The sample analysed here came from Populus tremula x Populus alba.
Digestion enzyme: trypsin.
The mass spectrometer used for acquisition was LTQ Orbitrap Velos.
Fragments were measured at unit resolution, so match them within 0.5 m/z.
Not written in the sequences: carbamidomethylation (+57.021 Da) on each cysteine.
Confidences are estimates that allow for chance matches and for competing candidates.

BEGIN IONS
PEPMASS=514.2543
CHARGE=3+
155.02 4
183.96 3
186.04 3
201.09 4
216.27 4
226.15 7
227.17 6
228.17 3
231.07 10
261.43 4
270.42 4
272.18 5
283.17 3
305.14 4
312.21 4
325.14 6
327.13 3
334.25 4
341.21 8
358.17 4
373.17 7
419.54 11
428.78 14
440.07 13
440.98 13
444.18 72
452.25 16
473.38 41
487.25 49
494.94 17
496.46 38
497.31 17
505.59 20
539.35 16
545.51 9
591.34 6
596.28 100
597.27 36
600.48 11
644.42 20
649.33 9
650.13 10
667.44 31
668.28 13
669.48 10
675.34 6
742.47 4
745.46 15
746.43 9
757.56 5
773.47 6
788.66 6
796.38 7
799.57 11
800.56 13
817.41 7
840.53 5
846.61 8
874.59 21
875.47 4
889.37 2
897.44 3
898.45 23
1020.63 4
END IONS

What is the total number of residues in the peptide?
15 residues in total.

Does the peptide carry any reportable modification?
Negative.

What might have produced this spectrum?
1) AKDTEVTEAGSFSAK, probability 99%

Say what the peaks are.
- 305.14: y3
- 452.25: y4
- 539.35: y5
- 270.42: y5++
- 596.28: y6
- 667.44: y7
- 334.25: y7++
- 796.38: y8
- 897.44: y9
- 644.42: b6
- 745.46: b7
- 373.17: b7++
- 874.59: b8
- 473.38: b9++
- 545.51: b11++
- 428.78: b8-H2O++
- 597.27: y6 isotope
- 668.28: y7 isotope
- 746.43: b7 isotope
- 875.47: b8 isotope

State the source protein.
Putative aquaporin PIP2-5 (D5086_0000011660, A0A4U5R6P8), residues 2 to 16.

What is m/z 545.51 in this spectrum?
At m/z 545.51: b11++, corresponding to the first 11 residues (AKDTEVTEAGS), charge 2+.

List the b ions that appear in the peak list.
b6, b7, b8, b9 and b11.

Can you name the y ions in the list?
y3, y4, y5, y6, y7, y8 and y9.